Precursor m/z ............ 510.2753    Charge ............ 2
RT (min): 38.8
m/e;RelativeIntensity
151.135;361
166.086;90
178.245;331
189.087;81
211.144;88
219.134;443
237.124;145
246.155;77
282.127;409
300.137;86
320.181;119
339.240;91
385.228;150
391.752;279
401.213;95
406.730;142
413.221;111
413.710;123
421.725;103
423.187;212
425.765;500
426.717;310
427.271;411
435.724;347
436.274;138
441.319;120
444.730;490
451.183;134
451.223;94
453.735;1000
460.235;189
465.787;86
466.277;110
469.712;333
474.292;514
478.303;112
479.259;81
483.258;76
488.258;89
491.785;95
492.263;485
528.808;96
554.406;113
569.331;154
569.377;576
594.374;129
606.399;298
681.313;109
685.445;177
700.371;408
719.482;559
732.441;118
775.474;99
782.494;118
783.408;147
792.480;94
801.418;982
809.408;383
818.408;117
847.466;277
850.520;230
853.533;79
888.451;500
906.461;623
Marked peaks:
- y2, 219.134
- y3, 320.181
- y4, 451.223
- y6, 681.313
- y7, 809.408
- y8, 906.461
- y8(2+), 453.735
- b2, 211.144
- b3, 339.240
- b5, 569.331
- b6, 700.371
- b7, 801.418
- b7(2+), 401.213
- b8, 888.451
- b8(2+), 444.730
- b7-H2O, 783.408
- b8-H2O(2+), 435.724
Call: LPKTEMTSL
Reliability: 99%
PTMs: none | Elemental formula: C44H78N10O15S | Precursor mass error: -0.8 ppm | Share of listed intensity explained: 39% | Backbone bonds with an ion: 7 of 8 | Source protein: Caspase-10 (CASP10, Q92851) | Protein's organism: Homo sapiens | Precursor neutral mass: 1018.536 Da | Order taken from the database: T4-E5
Further peaks fit a co-eluting peptide: APMIKKIAF, charge 2, m/z 509.81; its peaks: y1 166.086, y2 237.124, b3 300.137, b4 413.221, y4 478.303, y5 606.399, y6 719.482, b7 782.494, y7 850.520, b8 853.533

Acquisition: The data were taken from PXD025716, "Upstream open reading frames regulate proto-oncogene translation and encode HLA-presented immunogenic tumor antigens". Organism: Homo sapiens. The sample: material: CD34-enriched hematopoietic progenitor cells from mobilized blood; clinical group: benign (no hematological malignancy); extract: HLA class I peptides (W6/32 immunoaffinity); method: nano-LC-MS/MS, Orbitrap Fusion Lumos, CID, positive. There was no protease digestion in this experiment. The fragmentation method was CID.